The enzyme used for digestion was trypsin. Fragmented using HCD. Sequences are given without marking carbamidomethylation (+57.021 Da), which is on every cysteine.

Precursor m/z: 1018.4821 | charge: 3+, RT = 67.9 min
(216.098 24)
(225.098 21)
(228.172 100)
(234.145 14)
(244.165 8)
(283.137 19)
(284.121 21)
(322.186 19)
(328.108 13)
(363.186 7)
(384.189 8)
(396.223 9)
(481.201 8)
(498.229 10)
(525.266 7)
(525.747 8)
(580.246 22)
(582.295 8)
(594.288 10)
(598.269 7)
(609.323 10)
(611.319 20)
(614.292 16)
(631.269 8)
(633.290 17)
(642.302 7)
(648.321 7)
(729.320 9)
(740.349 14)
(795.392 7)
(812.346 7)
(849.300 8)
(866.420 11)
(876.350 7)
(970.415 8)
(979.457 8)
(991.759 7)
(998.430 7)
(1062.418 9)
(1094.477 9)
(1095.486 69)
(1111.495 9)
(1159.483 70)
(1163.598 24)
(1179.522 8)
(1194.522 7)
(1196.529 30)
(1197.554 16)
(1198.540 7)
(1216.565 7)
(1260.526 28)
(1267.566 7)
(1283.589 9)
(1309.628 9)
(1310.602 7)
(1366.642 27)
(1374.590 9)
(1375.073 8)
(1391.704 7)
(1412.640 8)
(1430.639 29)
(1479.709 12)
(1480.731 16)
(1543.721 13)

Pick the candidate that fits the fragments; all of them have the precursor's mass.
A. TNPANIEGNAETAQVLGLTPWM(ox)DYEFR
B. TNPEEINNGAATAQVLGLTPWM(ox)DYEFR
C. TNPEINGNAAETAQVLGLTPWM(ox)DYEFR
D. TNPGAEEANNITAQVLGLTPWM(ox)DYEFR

A.

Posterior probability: 99%
Matched peaks: 322.186: y2; 614.292: y4; 729.320: y5; 876.350: y6; 1062.418: y7; 1159.483: y8; 580.246: y8++; 1260.526: y9; 1430.639: y11; 1543.721: y12; 216.098: b2; 384.189: b4; 498.229: b5; 611.319: b6; 740.349: b7; 1111.495: b11; 1283.589: b13; 998.430: y7-CH4SO; 1095.486: y8-CH4SO; 1196.529: y9-CH4SO; 1366.642: y11-CH4SO; 1412.640: y11-H2O; 481.201: b5-NH3; 594.288: b6-NH3; 1094.477: b11-NH3; 1194.522: b12-H2O; 283.137: int(NPA); 396.223: int(PANI); 525.266: int(PANIE)